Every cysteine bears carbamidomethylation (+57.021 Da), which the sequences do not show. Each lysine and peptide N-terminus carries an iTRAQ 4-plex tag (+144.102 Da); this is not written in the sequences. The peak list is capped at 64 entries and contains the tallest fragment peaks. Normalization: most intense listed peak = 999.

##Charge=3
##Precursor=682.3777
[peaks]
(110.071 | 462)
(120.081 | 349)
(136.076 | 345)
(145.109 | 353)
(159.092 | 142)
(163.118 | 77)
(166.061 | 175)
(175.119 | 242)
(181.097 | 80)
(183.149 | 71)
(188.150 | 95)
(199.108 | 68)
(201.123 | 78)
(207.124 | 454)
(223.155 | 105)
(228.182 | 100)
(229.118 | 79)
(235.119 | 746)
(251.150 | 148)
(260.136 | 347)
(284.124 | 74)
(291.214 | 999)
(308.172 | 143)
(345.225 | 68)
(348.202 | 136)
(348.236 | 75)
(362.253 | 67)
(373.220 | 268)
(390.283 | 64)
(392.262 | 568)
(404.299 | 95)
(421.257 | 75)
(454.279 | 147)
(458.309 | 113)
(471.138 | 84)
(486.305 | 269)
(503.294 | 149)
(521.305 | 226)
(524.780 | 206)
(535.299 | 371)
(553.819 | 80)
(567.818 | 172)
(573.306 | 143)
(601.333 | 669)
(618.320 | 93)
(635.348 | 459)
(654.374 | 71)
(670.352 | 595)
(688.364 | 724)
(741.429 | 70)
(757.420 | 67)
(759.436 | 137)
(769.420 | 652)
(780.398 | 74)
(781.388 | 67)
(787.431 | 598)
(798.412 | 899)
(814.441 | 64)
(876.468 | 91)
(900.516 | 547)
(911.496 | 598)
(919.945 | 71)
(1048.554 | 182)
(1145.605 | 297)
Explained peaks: y1 at 291.214; y2 at 392.262; y3 at 521.305; y4 at 635.348; y5 at 798.412; y6 at 911.496; y7 at 1048.554; y7^2+ at 524.780; y8 at 1145.605; y8^2+ at 573.306; b1 at 260.136; b2 at 373.220; b3 at 486.305; b4 at 601.333; b5 at 688.364; b6 at 787.431; b7 at 900.516; b9^2+ at 567.818; y3-H2O at 503.294; y4-NH3 at 618.320; y5-NH3 at 781.388; b5-H2O at 670.352; b6-H2O at 769.420; a2 at 345.225; a3 at 458.309; a6 at 759.436; int. LD-CO at 201.123; int. PH-CO at 207.124; int. HL-CO at 223.155; int. LD at 229.118; int. PH at 235.119; int. HL at 251.150; int. LPH at 348.202; immonium H at 110.071; immonium Y at 136.076; tag ion at 145.109
Call: DLLDSVLPHLYNETK (99%)
Chemical formula: C87[13C]6H149N21[15N]2O28 | Theoretical neutral mass: 2044.1084 Da | Intensity explained: 80% | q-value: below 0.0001 | Protein match: Cullin-associated NEDD8-dissociated protein 1 (Cand1, Q6ZQ38) | Position in protein: 1043-1057 | Protein's organism: Mus musculus | Order not fixed by the main ion series: none

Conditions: Origin (species): Mus musculus. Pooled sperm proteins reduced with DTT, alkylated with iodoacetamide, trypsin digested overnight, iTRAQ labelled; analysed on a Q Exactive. Sample conditions: material: sperm; itraq mix: Cmtm4 knockout and wild type. The protease here was trypsin. The spectra were recorded on Q Exactive.